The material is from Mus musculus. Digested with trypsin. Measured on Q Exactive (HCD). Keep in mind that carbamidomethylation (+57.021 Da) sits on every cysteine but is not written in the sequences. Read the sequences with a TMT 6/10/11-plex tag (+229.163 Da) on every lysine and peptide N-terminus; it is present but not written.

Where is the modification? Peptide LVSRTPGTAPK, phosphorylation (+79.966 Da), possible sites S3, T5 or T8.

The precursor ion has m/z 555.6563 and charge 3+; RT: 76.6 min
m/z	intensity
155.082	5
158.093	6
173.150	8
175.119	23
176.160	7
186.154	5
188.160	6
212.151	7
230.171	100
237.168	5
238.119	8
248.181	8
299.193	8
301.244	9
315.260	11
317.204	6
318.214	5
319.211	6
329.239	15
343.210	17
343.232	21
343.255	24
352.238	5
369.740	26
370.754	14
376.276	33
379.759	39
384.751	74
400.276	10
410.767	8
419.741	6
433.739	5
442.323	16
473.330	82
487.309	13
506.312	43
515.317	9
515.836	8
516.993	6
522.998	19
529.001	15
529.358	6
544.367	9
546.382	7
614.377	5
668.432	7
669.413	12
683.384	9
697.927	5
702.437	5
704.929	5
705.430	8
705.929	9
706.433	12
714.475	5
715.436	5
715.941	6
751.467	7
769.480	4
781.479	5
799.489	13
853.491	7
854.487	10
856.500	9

The modification lies on T5, hence LVSRT(+79.97)PGTAPK. T5 fits b(4)(2+) at 343.232 and b(3) at 529.358; the alternative, S3, fails to. The evidence from b(5)(2+) at 433.739, y(5) at 702.437 and y(6) at 799.489 fits T5 and not T8.

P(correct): 99%
Fragment ions: y(1) +K (376.28) | y(2) +P (473.33) | y(2)(2+) (237.17) | y(3) +A (544.37) | y(5) +GT (702.44) | y(6) +P (799.49) | b(1) +L (343.26) | b(2) +V (442.32) | b(3) +S (529.36) | b(4)(2+) +R (343.23) | b(5)(2+) +T(+79.97) (433.74) | y(5)-NH3(2+) (343.21) | y(6)-H2O (781.48) | b(4)-NH3 (668.43) | b(5)-H3PO4(2+) (384.75) | a(1) (315.26) | parent-H3PO4(3+) (523.00) | tag ion (230.17)